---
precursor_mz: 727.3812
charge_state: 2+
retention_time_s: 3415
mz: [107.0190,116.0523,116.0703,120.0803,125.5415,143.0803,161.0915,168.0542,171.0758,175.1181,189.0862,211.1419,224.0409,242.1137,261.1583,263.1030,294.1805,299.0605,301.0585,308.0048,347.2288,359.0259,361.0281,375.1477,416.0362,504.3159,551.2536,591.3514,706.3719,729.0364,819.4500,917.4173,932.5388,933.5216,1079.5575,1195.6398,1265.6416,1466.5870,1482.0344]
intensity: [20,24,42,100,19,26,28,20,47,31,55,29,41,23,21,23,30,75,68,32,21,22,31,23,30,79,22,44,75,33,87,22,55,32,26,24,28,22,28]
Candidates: {"STADFLIDSPLFK": "99%"}
Precursor error: -1.5 ppm | Matched intensity: 49% | Order not shown by the fragments: S1-T2, A3-D4, P10-L11, F12-K13
Peak identities: {"120.0803": "imm F", "161.0915": "a2", "171.0758": "b2-H2O", "189.0862": "b2", "211.1419": "internal PL", "242.1137": "b3-H2O", "261.1583": "internal FL", "263.1030": "internal DF", "294.1805": "y2", "375.1477": "b4", "504.3159": "y4", "591.3514": "y5", "706.3719": "y6", "819.4500": "y7", "932.5388": "y8"}

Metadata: Peptides were generated by digestion with trypsin. Measured on Q Exactive HF.